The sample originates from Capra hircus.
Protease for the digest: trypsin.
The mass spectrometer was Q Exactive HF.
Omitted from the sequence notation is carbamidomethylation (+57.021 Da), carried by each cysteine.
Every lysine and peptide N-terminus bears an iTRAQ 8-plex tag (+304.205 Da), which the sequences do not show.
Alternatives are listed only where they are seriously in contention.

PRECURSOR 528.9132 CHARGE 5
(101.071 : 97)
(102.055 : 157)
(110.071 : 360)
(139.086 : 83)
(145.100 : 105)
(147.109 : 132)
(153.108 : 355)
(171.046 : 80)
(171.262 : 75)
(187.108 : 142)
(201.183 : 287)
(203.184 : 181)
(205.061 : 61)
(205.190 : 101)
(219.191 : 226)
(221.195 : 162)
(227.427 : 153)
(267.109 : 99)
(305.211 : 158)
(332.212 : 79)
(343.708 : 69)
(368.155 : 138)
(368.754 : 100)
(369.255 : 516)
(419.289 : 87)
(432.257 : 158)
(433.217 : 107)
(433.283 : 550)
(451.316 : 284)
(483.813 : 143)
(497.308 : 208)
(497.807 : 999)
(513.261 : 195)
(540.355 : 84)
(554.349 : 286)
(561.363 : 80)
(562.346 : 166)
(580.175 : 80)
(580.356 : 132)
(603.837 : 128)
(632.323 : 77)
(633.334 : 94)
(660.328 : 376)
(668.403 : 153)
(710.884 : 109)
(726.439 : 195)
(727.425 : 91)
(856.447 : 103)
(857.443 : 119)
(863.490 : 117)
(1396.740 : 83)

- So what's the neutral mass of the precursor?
  In daltons, 2639.530, from (m/z − 1.00728) × 5.

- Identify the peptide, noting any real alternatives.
  KQELLDVLTEHFQK - confident, 99%

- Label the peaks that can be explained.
  b3++ (497.807) | b2++ (433.283) | b1++ (369.255) | immonium H (110.071) | b4++ (554.349) | y1 (451.316) | y3 (726.439) | y2-NH3 (562.346) | cleaved tag (305.211) | y4++ (432.257) | immonium E (102.055) | b6++ (668.403) | internal-TEH (368.155) | y7++ (603.837) | y4 (863.490) | y9++ (710.884) | internal-EH (267.109) | immonium Q (101.071) | y2-H2O (561.363)

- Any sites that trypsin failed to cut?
  1: after K1.

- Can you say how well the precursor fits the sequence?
  Theoretical m/z 528.9156; mass error -4.5 ppm.

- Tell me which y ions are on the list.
  y1, y3, y4, y7 and y9.